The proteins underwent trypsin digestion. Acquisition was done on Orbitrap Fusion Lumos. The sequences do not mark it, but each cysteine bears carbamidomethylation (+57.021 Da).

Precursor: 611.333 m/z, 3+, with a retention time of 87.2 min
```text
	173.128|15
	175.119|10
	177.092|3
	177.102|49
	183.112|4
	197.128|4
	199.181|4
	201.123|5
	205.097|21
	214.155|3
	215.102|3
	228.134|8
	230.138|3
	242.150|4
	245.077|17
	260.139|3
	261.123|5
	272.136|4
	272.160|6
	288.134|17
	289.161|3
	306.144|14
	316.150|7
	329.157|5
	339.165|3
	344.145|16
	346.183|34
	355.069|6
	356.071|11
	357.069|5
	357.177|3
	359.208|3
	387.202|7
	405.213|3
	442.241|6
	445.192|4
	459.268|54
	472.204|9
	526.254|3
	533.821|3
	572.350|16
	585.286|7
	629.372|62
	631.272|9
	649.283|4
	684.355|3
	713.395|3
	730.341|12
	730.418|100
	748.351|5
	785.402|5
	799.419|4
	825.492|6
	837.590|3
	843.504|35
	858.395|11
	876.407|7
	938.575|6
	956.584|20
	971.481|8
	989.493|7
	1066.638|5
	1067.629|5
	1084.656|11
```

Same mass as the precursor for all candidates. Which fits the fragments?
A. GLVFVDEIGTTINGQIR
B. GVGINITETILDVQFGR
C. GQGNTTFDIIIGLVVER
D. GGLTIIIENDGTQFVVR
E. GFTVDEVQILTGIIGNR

Answer: E

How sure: 0.99
Annotation:
- 173.128: internal TV-CO
- 175.119: y1
- 177.102: a2
- 183.112: internal TV-H2O
- 201.123: internal TV
- 205.097: b2
- 214.155: internal QI-CO
- 215.102: internal VD
- 228.134: internal VQ
- 230.138: y4^2+
- 242.150: internal QI
- 245.077: internal DE
- 272.136: y2-NH3
- 272.160: internal LTG
- 288.134: b3-H2O
- 289.161: y2
- 306.144: b3
- 316.150: internal TVD
- 329.157: y3-NH3
- 339.165: internal EVQ-H2O
- 344.145: internal VDE
- 346.183: y3
- 357.177: internal EVQ
- 387.202: b4-H2O
- 405.213: b4
- 442.241: y4-NH3
- 445.192: internal TVDE
- 459.268: y4
- 472.204: internal DEVQ
- 533.821: y10-H2O^2+
- 572.350: y5
- 629.372: y6
- 631.272: b6-H2O
- 649.283: b6
- 713.395: y7-NH3
- 730.341: b7-H2O
- 730.418: y7
- 748.351: b7
- 825.492: y8-H2O
- 843.504: y8
- 858.395: b8-H2O
- 876.407: b8
- 938.575: y9-H2O
- 956.584: y9
- 971.481: b9-H2O
- 989.493: b9
- 1066.638: y10-H2O
- 1067.629: y10-NH3
- 1084.656: y10